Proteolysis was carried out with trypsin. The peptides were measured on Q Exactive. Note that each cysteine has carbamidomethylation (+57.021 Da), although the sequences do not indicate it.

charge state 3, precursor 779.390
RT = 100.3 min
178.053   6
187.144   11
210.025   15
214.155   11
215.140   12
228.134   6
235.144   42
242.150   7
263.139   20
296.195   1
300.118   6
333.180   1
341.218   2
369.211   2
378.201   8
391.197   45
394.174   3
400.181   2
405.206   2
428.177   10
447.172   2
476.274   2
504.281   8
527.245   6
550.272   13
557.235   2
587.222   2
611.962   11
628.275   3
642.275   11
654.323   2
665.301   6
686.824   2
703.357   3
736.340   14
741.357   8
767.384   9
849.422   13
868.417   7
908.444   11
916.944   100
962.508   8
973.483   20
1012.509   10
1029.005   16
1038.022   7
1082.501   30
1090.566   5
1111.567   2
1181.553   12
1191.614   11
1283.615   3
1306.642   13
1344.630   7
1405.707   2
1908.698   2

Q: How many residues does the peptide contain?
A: 20 amino acid residues.

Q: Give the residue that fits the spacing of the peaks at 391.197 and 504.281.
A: They sit 113.084 apart, and that matches leucine or isoleucine (L/I) (residue mass 113.084).

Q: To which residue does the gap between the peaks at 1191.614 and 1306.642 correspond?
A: Observed 115.028, residue mass 115.027, matched to aspartate (D).

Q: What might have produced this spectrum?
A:
#1 YVQLPSDQVDTQLLADSCRK (confidence 0.99)

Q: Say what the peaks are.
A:
- internal-QL-28, 214.16
- internal-VQ, 228.13
- a2, 235.14
- internal-QL, 242.15
- b2, 263.14
- internal-PSD, 300.12
- internal-VQL, 341.22
- b3, 391.20
- internal-PSDQ, 428.18
- b4, 504.28
- internal-PSDQV, 527.25
- y4, 550.27
- internal-PSDQVD, 642.28
- y5, 665.30
- y12^2, 703.36
- y6, 736.34
- y13^2, 767.38
- y7, 849.42
- y15^2, 868.42
- y16^2, 916.94
- y8, 962.51
- y17^2, 973.48
- b9-18, 1012.51
- y18-17^2, 1029.01
- y9, 1090.57
- y10, 1191.61
- y11, 1306.64
- y12, 1405.71

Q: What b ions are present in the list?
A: b2, b3 and b4.

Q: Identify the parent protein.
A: U6 snRNA-associated Sm-like protein LSm2 (gut-2, P92022), residues 69 to 88.

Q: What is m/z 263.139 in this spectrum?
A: Peak at m/z 263.139, assigned b2: the first 2 residues (YV), charge 1+.